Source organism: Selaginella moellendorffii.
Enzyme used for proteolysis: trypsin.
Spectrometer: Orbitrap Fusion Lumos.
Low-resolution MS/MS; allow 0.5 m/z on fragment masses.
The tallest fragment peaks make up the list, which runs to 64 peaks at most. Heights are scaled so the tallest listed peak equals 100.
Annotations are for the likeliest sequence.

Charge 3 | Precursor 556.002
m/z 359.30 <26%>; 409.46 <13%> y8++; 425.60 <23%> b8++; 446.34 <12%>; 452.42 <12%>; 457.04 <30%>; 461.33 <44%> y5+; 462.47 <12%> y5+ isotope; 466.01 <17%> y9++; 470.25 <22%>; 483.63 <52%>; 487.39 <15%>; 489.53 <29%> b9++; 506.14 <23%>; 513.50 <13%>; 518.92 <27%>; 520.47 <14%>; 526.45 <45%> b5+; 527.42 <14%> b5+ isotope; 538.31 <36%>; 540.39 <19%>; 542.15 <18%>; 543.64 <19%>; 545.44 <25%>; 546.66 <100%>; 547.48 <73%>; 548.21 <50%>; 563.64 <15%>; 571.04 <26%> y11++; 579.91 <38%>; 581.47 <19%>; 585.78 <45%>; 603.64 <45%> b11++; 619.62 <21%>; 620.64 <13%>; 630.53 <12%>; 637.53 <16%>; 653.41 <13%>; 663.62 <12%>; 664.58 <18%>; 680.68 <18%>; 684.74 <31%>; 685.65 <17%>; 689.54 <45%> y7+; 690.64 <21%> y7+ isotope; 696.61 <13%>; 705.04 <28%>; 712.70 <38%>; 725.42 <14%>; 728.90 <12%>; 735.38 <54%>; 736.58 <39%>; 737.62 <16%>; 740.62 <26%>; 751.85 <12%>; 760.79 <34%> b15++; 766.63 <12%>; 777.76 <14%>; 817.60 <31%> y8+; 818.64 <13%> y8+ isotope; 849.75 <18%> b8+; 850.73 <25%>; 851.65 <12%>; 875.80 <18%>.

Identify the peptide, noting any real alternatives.
1. KGQLVPLLQEVGSVAK	99%

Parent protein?
CPYC type glutaredoxin (GRXc2-1_1, D8QQY2), residues 87 to 102.

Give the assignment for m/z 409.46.
m/z 409.46 is identified as y8++, representing the last 8 residues (QEVGSVAK), charge 2+.

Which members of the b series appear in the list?
b5, b8, b9, b11 and b15.

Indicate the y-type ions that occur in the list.
y5, y7, y8, y9 and y11.